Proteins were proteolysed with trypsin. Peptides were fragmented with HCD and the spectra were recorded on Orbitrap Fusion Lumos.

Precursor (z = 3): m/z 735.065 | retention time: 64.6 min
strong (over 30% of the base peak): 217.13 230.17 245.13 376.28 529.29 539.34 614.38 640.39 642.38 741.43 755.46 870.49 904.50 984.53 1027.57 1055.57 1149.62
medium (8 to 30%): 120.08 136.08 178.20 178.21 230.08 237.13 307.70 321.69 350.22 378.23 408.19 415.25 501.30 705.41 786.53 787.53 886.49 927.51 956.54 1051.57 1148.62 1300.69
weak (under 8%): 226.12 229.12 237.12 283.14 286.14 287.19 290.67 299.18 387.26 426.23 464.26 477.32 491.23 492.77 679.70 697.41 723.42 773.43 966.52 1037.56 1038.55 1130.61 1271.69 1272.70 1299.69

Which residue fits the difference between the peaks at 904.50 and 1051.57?
Subtraction gives 147.07, which matches the residue mass of phenylalanine (F) (147.07).

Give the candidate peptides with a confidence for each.
  [+229.1629]-GQNILDGGAPFYTTYK[+229.1629]	very high

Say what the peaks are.
120.08,imm F
136.08,imm Y
217.13,internal-PF-CO
226.12,internal-GAP
229.12,internal-LD
230.08,internal-DGG
230.17,whole tag
245.13,internal-PF
286.14,internal-LDG
287.19,b1
376.28,y1
387.26,a2
408.19,internal-PFY
415.25,b2
501.30,a3
529.29,b3
539.34,y2
614.38,a4
640.39,y3
642.38,b4
723.42,y4-H2O
741.43,y4
755.46,b5
870.49,b6
886.49,y5-H2O
904.50,y5
927.51,b7
956.54,a8
966.52,b8-H2O
984.53,b8
1027.57,a9
1037.56,b9-H2O
1038.55,b9-H2O+i
1051.57,y6
1055.57,b9
1130.61,y7-H2O
1148.62,y7
1149.62,y7+i
1271.69,a11
1272.70,a11+i
1299.69,b11

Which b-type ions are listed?
b1, b2, b3, b4, b5, b6, b7, b8, b9 and b11.